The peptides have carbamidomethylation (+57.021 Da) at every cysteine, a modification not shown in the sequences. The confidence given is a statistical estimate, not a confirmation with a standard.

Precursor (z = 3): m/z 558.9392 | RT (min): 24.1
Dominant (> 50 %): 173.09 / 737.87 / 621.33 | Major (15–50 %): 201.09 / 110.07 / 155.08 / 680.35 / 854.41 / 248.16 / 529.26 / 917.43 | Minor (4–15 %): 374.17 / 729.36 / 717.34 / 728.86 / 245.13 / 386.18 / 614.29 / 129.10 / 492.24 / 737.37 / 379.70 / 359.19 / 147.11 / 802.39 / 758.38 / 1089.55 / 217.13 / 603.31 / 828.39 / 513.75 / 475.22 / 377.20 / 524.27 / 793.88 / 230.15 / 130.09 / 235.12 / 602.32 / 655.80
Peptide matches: {"AEN[Deamidated]GGRPPHHPFETK": "99%"}
Modified residues: deamidation on N3 | Elemental formula: C73H107N23O23 | Monoisotopic mass: 1673.7910 Da | Organism: Homo sapiens | Residues the ladder does not order: G4-R6, P7-H9
Explained peaks:
- y1, 147.11
- y2, 248.16
- y3, 377.20
- y4, 524.27
- y5, 621.33
- y6, 758.38
- y6++, 379.70
- y9, 1089.55
- y12++, 680.35
- y13++, 737.87
- y13+++, 492.24
- y14++, 802.39
- b2, 201.09
- b9, 917.43
- y1-H2O, 129.10
- y1-NH3, 130.09
- y2-H2O, 230.15
- y3-H2O, 359.19
- y5-H2O, 603.31
- y13-H2O++, 728.86
- y13-NH3++, 729.36
- a2, 173.09
- internal PF-CO, 217.13
- internal PH, 235.12
- internal PF, 245.13
- internal PFE, 374.17
- internal N[Deamidated]GGR, 386.18
- internal PFET, 475.22
- imm H, 110.07

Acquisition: The material is from Homo sapiens. The enzyme used for digestion was trypsin. The data were collected using HCD fragmentation.